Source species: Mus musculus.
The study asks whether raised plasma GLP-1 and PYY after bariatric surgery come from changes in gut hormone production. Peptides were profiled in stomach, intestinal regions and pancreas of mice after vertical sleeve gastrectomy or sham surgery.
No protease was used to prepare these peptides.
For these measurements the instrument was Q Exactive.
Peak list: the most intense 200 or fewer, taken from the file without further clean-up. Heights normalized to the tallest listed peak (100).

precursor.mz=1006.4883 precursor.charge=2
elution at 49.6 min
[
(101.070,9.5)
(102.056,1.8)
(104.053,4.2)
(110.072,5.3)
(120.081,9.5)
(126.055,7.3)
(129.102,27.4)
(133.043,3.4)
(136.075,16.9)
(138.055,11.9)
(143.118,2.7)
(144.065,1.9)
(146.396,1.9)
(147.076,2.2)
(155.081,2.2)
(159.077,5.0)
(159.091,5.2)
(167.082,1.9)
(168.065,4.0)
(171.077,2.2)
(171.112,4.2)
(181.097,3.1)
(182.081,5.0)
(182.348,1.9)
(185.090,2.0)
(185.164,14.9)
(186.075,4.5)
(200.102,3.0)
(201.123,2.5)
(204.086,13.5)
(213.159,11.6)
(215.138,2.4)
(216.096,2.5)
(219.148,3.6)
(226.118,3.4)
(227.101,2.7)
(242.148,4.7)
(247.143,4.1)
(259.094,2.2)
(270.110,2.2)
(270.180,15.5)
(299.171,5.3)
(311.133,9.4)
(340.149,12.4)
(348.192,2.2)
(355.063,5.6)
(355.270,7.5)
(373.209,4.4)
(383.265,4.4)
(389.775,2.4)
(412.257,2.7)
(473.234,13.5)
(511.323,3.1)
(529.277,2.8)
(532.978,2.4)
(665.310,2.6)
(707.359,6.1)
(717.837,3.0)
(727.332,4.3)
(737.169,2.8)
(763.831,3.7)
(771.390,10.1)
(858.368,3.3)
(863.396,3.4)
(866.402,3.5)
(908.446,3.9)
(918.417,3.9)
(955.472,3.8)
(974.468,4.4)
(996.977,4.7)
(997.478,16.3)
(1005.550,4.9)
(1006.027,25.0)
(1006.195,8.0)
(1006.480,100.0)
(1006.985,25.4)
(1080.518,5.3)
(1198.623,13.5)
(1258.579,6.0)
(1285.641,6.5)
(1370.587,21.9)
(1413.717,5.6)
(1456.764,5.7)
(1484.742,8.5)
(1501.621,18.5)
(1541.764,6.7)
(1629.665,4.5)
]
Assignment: VIGLQMGTNRGASQAGMTGY
Estimated confidence: almost certain
Other possibilities: none
Modified residues: none
Formula: C83H138N26O28S2
Mass error: +0.3 ppm
Explained intensity: 55%
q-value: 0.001
Protein's organism: Mus musculus
Measured neutral mass: 2010.962 Da
Stretches of unproven order: V1-I2, G7-A12, T18-G19
Peak annotations:
182.081,y1
340.149,y3
1370.587,y14
1501.621,y15
213.159,b2
270.180,b3
383.265,b4
511.323,b5
1198.623,b12
1285.641,b13
1413.717,b14
707.359,b14++
1484.742,b15
1541.764,b16
771.390,b16++
863.396,y17-NH3++
185.164,a2
355.270,a4
1456.764,a15
997.478,parent-H2O++
1006.480,parent++
216.096,internal GAS
299.171,internal GLQ
101.070,imm Q
104.053,imm M
136.075,imm Y
1006.985,parent++ iso1